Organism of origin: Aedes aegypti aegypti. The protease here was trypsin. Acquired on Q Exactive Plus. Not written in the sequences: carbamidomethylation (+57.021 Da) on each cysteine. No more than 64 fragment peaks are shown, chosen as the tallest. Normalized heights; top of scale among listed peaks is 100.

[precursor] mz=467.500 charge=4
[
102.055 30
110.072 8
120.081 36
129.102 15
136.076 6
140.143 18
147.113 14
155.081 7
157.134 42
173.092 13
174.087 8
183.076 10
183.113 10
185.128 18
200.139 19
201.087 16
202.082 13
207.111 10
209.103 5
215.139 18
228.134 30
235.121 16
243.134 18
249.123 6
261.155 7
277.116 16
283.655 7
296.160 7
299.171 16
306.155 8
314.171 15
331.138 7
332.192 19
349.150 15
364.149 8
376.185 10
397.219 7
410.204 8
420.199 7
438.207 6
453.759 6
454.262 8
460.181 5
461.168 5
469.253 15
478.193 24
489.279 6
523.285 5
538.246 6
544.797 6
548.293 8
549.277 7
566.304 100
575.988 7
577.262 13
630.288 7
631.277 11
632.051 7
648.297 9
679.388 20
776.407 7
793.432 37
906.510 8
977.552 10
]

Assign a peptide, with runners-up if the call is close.
NSFEVALEALNLPHANK (99%)

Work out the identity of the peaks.
566.304	y5+
157.134	internal AL-CO
793.432	y7+
120.081	imm. F
102.055	imm. E
228.134	internal LN
478.193	b4+
679.388	y6+
332.192	y3+
200.139	internal LN-CO
185.128	internal AL
243.134	internal LE
215.139	internal LE-CO
299.171	internal ALN
201.087	internal EA
277.116	internal FE
235.121	internal PH
349.150	b3+
469.253	y4+
129.102	y1-H2O+
314.171	internal ALE
147.113	y1+
173.092	internal EA-CO
577.262	b5+
202.082	b2+
631.277	b6-NH3+
376.185	internal FEV
183.076	internal EA-H2O
977.552	y9+
648.297	b6+
110.072	imm. H
174.087	a2+
364.149	internal SFE
906.510	y8+
306.155	internal PHA
261.155	y2+
283.655	y5++
549.277	y5-NH3+
296.160	internal ALE-H2O
776.407	y7-NH3+
630.288	b6-H2O+
420.199	internal PHAN
331.138	b3-H2O+
397.219	y7++
489.279	y9++
249.123	internal FE-CO
544.797	y10-H2O++
453.759	y8++
460.181	b4-H2O+
461.168	b4-NH3+
209.103	internal HA

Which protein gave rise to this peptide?
Uncharacterized protein (5564694, A0A6I8U8Z2), residues 741 to 757 (shared; other genes: 1).